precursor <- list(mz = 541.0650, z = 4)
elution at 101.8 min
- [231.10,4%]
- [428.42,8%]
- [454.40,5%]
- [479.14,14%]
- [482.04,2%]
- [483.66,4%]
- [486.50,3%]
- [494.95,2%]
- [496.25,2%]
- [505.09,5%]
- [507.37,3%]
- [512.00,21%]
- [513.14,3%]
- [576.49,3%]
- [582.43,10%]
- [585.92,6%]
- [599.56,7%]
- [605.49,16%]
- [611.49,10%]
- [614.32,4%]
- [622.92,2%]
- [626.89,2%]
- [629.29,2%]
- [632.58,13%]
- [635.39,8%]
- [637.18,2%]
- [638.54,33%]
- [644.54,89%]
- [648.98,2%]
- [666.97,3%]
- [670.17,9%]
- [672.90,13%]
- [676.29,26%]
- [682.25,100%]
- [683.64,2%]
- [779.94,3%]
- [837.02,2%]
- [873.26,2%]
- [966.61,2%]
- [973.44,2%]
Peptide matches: {"DRINKEVPAFKFISVSVLV": "99%"}
Modified residues: none; Chemical formula: C101H165N25O27; Monoisotopic mass: 2160.2307 Da; Mass error: +0.1 ppm; Intensity explained: 68%; Bond coverage: 9 of 18; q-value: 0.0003; Precursor neutral mass: 2160.231 Da
Annotation:
m/z 231.10: y2
m/z 428.42: b7²⁺
m/z 496.25: y9²⁺
m/z 512.00: b9²⁺
m/z 582.43: b15³⁺
m/z 585.92: b10²⁺
m/z 605.49: y11²⁺
m/z 611.49: b16³⁺
m/z 638.54: b17-H2O³⁺
m/z 644.54: b17³⁺
m/z 682.25: b18³⁺
m/z 779.94: b13²⁺
m/z 873.26: b15²⁺

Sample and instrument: The specimen is from Schizosaccharomyces pombe OY26. Conditions of this sample: strain: oy26; material: whole cell lysate; extract: in-gel digest with AspN. The peptides result from digestion with Asp-N. For these measurements the instrument was LTQ Orbitrap Elite and fragmentation was done by CID. The fragment scans are low resolution (about ±0.5 m/z).